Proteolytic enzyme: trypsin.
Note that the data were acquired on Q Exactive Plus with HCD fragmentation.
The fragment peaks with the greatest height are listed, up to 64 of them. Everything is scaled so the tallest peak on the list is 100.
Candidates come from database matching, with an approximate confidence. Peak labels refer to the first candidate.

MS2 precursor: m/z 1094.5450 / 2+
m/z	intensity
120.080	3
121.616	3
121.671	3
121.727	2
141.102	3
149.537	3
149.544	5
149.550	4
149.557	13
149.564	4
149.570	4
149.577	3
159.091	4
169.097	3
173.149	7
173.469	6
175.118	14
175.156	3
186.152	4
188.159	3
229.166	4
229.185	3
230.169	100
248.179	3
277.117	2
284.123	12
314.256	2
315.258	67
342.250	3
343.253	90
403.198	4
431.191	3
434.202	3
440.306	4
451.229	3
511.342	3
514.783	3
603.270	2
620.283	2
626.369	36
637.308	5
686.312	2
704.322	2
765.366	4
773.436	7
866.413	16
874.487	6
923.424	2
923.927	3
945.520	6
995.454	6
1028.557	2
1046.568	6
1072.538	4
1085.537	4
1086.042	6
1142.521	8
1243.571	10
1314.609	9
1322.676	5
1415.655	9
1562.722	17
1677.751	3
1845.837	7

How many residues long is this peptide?
16 residues in total.

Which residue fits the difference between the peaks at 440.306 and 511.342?
Taking the difference yields 71.036, in agreement with alanine (A), residue mass 71.037.

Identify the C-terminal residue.
Arginine, i.e. R.

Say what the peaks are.
120.080 [Imm-F], 141.102 [internal PA-28], 159.091 [Imm-W], 169.097 [internal PA], 175.118 [y1], 230.169 [tag ion], 277.117 [internal FE], 284.123 [internal PAD], 315.258 [a1], 343.253 [b1], 431.191 [internal PADF], 434.202 [y3-17], 440.306 [b2], 451.229 [y3], 511.342 [b3], 620.283 [y4-17], 626.369 [b4], 637.308 [y4], 765.366 [y5], 773.436 [b5], 866.413 [y6], 874.487 [b6], 923.424 [y15^2+], 923.927 [y15^2+ M+1], 945.520 [b7], 995.454 [y7], 1028.557 [b8-18], 1046.568 [b8], 1085.537 [precursor-18^2+], 1086.042 [precursor-17^2+], 1142.521 [y8], 1243.571 [y9], 1314.609 [y10], 1322.676 [b10], 1415.655 [y11], 1562.722 [y12], 1677.751 [y13], 1845.837 [y15]

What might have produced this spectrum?
[+229.1629]-LPADFTATFETQWFER (confidence 0.99)

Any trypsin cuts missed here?
Missed cleavages: none.

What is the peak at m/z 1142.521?
m/z: 1142.521 | Ion: y8 | Description: the last 8 residues (FETQWFER), charge 1+